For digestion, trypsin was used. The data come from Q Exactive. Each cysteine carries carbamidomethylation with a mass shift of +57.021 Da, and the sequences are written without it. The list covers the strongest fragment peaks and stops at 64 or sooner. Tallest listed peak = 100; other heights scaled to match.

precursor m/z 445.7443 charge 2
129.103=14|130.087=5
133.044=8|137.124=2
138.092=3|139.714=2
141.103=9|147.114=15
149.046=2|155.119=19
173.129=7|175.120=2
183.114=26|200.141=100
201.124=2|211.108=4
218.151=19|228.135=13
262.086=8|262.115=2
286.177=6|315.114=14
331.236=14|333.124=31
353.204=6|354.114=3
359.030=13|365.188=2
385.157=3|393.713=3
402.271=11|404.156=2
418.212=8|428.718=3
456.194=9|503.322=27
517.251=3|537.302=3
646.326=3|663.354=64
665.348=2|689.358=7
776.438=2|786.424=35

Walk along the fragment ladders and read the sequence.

The precursor ion at m/z 445.7443 carries charge 2+, so its neutral mass is 889.474 Da.

With water plus a proton (19.018) as the starting point, the y ladder from the C-terminus reads:
y1 147.114: +128.096 = K
y2 218.151: +71.037 = A
y3 331.236: +113.085 = L/I
y4 402.271: +71.035 = A
y5 503.322: +101.051 = T
y6 663.354: +160.032 = C(+57.02)
y7 776.438: +113.084 = L/I
MH+ minus the last y ion: 114.04 = N

Peptide matched to the spectrum: NLCTAIAK, computed mass 889.469 Da. These steps cannot tell L from I.

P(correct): 0.99
Assignments:
ion	m/z
y1-18	129.10
y1-17	130.09
Imm-C(cam)	133.04
y1	147.11
a2	200.14
y2-17	201.12
b2-17	211.11
y2	218.15
b2	228.14
int(CT)	262.09
int(TAI)	286.18
int(CTA-18)	315.11
y3	331.24
int(CTA)	333.12
y4	402.27
y5	503.32
y6-17	646.33
y6	663.35
y7	776.44